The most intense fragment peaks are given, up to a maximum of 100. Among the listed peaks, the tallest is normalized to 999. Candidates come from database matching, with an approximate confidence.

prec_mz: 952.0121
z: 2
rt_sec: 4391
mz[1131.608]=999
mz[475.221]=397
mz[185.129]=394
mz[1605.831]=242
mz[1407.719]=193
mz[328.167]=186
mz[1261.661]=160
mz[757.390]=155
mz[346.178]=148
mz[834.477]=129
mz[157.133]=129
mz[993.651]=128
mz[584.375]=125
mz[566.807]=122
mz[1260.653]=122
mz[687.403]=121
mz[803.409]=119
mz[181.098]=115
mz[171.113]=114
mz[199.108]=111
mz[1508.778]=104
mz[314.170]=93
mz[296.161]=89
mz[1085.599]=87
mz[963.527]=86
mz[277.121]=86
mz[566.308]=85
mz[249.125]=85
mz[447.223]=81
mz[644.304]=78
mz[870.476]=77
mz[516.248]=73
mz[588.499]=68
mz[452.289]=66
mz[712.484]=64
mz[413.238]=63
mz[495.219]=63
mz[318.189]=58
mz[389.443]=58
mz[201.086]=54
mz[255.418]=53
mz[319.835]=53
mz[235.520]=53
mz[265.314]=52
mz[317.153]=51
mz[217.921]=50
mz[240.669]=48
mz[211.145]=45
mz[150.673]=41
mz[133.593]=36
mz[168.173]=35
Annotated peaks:
y6 687.403
y7 834.477
y8 963.527
y10 1131.608
y10^2 566.308
y11 1260.653
y12 1407.719
y13 1508.778
y14 1605.831
y14^2 803.409
b2 185.129
a2 157.133
internal PT-CO 171.113
internal PT-H2O 181.098
internal PT 199.108
internal AE 201.086
internal LP 211.145
internal TF 249.125
internal FE 277.121
internal PTF-H2O 328.167
internal PTF 346.178
internal PTFE 475.221
internal PAEFA 516.248
internal PAEFAQ 644.304
y11 isotope 1261.661
Putative IDs:
- IALPTFEPAEFAQLIS(+27.99)K (85%)
Formula: C90H139N19O26
Error: -2.2 ppm
Explained intensity: 70%
Bond coverage: 9 of 16
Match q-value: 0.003
From protein: Branched-chain-amino-acid aminotransferase (FUG_LOCUS187972, A0A2H3FCL3)
Taxon: Gibberella zeae
Measured neutral mass: 1902.010 Da
Residues the ladder does not order: I1-A2, P8-A9, A12-K17

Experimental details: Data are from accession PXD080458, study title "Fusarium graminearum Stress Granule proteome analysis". The sample was prepared from Fusarium graminearum. Sample conditions: extract: stress granule-enriched fraction. The sample was digested using trypsin. The spectra were recorded on Q Exactive.